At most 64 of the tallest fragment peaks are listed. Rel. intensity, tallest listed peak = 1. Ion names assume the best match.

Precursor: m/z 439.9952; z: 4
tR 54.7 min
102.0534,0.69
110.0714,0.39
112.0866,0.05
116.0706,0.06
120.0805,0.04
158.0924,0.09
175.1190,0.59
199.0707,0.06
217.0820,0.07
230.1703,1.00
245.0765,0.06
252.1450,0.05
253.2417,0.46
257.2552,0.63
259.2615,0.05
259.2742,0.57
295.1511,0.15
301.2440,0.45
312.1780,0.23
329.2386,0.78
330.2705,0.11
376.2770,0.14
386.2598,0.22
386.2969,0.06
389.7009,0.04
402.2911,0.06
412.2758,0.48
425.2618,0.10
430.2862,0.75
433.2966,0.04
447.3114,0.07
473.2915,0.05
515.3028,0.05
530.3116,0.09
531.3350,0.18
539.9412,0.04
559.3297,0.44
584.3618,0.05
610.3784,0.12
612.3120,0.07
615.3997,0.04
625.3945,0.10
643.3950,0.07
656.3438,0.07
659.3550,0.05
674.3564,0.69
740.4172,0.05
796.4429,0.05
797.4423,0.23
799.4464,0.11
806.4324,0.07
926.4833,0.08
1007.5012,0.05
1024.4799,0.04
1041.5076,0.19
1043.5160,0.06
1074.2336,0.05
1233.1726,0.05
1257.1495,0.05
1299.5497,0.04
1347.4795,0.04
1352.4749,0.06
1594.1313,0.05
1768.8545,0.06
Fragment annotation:
* 102.0534 = imm(E)
* 110.0714 = imm(H)
* 112.0866 = imm(R-17)
* 158.0924 = y1-17
* 175.1190 = y1
* 217.0820 = int(ED-28)
* 230.1703 = whole tag
* 245.0765 = int(ED)
* 295.1511 = y2-17
* 301.2440 = a1
* 312.1780 = y2
* 329.2386 = b1
* 402.2911 = a2
* 412.2758 = b2-18
* 425.2618 = y3
* 430.2862 = b2
* 473.2915 = int(DK(tmt))
* 530.3116 = int(GDK(tmt))
* 531.3350 = a3
* 559.3297 = b3
* 643.3950 = int(GDK(tmt)I)
* 656.3438 = b4-18
* 659.3550 = int(EGDK(tmt))
* 674.3564 = b4
What it could be:
  (tmt)-VTEDEGDK(tmt)IHR	99%
Molecular formula: C69[13C]8H127N19[15N]2O25
Monoisotopic mass: 1755.9521 Da
Precursor error: -0.2 ppm
Bond coverage: 7 of 10
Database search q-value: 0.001
Observed mass: 1755.952 Da

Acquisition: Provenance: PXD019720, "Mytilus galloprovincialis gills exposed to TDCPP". This sample is of Mytilus galloprovincialis origin. Sample conditions: run type: fraction series; material: gills; mixed conditions: control, solvent control (acetone) and TDCPP 10 µg/L at 7 and 28 days; extract: high pH reversed-phase peptide fraction; fraction: fraction 1. The protease here was trypsin. Acquisition was done on LTQ Orbitrap Elite.